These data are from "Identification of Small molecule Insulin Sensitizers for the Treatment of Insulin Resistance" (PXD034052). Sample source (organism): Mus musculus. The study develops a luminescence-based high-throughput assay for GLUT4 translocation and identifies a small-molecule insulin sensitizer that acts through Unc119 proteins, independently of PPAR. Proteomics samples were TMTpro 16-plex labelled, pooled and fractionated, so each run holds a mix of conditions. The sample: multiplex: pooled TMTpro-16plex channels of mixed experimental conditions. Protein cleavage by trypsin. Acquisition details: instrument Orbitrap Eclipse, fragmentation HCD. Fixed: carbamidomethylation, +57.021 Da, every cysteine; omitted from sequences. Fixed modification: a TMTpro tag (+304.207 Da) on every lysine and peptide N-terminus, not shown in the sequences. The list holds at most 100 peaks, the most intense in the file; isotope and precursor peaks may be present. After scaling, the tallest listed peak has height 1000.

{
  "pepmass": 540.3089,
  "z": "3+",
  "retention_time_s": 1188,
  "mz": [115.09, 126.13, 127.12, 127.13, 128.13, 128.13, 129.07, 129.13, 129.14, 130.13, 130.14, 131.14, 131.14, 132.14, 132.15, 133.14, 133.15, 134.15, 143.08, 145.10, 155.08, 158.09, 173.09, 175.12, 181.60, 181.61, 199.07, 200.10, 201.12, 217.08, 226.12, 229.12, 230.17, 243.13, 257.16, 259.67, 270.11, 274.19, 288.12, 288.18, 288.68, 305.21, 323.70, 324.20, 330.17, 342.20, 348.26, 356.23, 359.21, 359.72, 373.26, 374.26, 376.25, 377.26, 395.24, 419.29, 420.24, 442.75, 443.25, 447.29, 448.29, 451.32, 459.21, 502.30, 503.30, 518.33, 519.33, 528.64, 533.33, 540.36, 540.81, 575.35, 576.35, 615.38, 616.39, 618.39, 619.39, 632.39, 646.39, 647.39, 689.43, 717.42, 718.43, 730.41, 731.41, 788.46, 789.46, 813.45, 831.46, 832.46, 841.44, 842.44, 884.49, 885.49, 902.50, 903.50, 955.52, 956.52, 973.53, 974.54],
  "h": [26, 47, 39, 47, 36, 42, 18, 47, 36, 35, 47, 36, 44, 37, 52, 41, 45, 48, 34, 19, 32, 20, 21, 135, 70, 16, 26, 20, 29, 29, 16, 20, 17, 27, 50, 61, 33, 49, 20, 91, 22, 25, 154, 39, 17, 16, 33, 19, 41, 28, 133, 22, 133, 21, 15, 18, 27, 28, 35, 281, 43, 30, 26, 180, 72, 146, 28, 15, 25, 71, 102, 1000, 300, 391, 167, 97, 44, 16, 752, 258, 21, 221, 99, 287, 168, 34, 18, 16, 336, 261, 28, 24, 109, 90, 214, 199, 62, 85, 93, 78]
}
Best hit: AAAGAAATDLEVVR
Conf.: near certain
Lower-ranked matches: -
Protein: GPI-anchor transamidase component PIGS (Pigs, Q6PD26) | Position in protein: 2-15 | Protein's organism: Mus musculus
Interpreted peaks:
ion	m/z
y1	175.12
y2	274.19
y3	373.26
y4	502.30
y5	615.38
y6	730.41
y7	831.46
y8	902.50
y9	973.53
b1	376.25
b2	447.29
b3	518.33
b4	575.35
b5	646.39
b6	717.42
b7	788.46
y1-NH3	158.09
y2-NH3	257.16
y3-NH3	356.23
y7-H2O	813.45
y8-H2O	884.49
y8-H2O++	442.75
y9-H2O	955.52
a1	348.26
a2	419.29
a5	618.39
a6	689.43
int. AA-CO	115.09
int. AG	129.07
int. AA	143.08
int. AT-CO	145.10
int. AT-H2O	155.08
int. AT	173.09
int. TD-H2O	199.07
int. AAG	200.10
int. DL-CO	201.12
int. TD	217.08
int. DL	229.12
int. LE	243.13
int. ATD-H2O	270.11
int. ATD	288.12
int. TDL	330.17
int. LEV	342.20
int. TDLE	459.21
intact tag	305.21
reporter ion	126.13
reporter ion	127.12
reporter ion	127.13
reporter ion	128.13
reporter ion	128.13
reporter ion	129.13
reporter ion	129.14
reporter ion	130.13
reporter ion	130.14
reporter ion	131.14
reporter ion	131.14
reporter ion	132.14
reporter ion	132.15
reporter ion	133.14
reporter ion	133.15
reporter ion	134.15
y3 M+1	374.26
b1 M+1	377.26
b2 M+1	448.29
y4 M+1	503.30
b3 M+1	519.33
b4 M+1	576.35
y5 M+1	616.39
a5 M+1	619.39
b5 M+1	647.39
b6 M+1	718.43
y6 M+1	731.41
b7 M+1	789.46
y7 M+1	832.46
y8-H2O M+1	885.49
y8 M+1	903.50
y9 M+1	974.54